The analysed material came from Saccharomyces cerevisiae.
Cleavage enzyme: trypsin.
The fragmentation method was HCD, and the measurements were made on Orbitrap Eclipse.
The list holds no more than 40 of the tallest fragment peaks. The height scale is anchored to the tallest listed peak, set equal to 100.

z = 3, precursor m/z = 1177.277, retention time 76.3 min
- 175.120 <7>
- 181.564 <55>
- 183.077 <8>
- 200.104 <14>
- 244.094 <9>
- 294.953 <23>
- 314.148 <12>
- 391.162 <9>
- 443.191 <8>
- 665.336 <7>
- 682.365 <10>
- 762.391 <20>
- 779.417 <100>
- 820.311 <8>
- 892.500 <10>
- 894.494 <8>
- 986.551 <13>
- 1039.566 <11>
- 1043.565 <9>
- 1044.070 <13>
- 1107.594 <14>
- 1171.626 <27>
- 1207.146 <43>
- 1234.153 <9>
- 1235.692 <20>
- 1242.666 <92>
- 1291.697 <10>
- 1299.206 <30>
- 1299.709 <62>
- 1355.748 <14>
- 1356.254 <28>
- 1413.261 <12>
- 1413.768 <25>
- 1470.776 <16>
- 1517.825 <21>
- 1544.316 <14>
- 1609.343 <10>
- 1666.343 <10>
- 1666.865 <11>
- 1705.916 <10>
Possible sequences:
1. AQNEFDDLIAAQQNAINRPNAPVFIPPPAQNR (99%)
Molecular formula: C155H241N47O48
Theoretical neutral mass: 3528.7862 Da
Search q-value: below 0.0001
Protein match: ERAD-associated E3 ubiquitin-protein ligase DOA10 (SSM4, P40318)
Position in protein: 398-429
Species: Saccharomyces cerevisiae
Observed mass: 3528.809 Da
Order not shown by the fragments: A1-Q2, A15-I16, N17-R18, P19-A21, P22-V23, P27-N31
Fragment assignments: 175.120 is y1; 682.365 is y6; 779.417 is y7; 892.500 is y8; 1039.566 is y9; 1235.692 is y11; 1517.825 is y14; 894.494 is y16++; 986.551 is y18++; 1043.565 is y19++; 1107.594 is y20++; 1171.626 is y21++; 1207.146 is y22++; 1242.666 is y23++; 1299.206 is y24++; 1355.748 is y25++; 1413.261 is y26++; 1470.776 is y27++; 1544.316 is y28++; 200.104 is b2; 314.148 is b3; 443.191 is b4; 820.311 is b7; 665.336 is y6-NH3; 762.391 is y7-NH3; 1234.153 is y23-NH3++; 183.077 is b2-NH3; 244.094 is NE internal; 391.162 is NEF internal; 1044.070 is y19++ isotope; 1299.709 is y24++ isotope; 1356.254 is y25++ isotope; 1413.768 is y26++ isotope